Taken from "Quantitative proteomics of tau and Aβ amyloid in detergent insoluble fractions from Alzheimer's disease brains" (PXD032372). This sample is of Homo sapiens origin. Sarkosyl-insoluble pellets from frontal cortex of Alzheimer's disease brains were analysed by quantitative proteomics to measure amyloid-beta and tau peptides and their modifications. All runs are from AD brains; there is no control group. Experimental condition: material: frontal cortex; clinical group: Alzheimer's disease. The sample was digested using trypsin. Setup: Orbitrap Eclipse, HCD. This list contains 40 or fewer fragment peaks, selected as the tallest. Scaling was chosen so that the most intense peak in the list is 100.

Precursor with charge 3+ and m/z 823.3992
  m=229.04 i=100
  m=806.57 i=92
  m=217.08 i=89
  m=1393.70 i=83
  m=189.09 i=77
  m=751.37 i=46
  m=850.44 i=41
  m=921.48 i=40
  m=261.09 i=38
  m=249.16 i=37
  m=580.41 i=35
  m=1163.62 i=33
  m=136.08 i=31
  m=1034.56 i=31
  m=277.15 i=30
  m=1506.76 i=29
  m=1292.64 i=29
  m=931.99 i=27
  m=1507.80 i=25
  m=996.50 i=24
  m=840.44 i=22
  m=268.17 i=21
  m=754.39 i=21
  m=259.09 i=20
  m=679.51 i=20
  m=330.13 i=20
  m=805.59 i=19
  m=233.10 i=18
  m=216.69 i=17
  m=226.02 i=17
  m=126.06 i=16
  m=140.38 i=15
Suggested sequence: SEMEEALTAITEELAVSMKEEK (very high)
Modifications: none
Calculated mass: 2467.1710 Da
Backbone bonds with an ion: 11 of 21
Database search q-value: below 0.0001
Neutral mass: 2467.176 Da
Peak labels: y6 at 751.37, y7 at 850.44, y8 at 921.48, y9 at 1034.56, y10 at 1163.62, y11 at 1292.64, y12 at 1393.70, y13 at 1506.76, y17++ at 931.99, y18++ at 996.50, b2 at 217.08, a2 at 189.09, internal EM-CO at 233.10, internal EE at 259.09, internal EM at 261.09, internal EEA at 330.13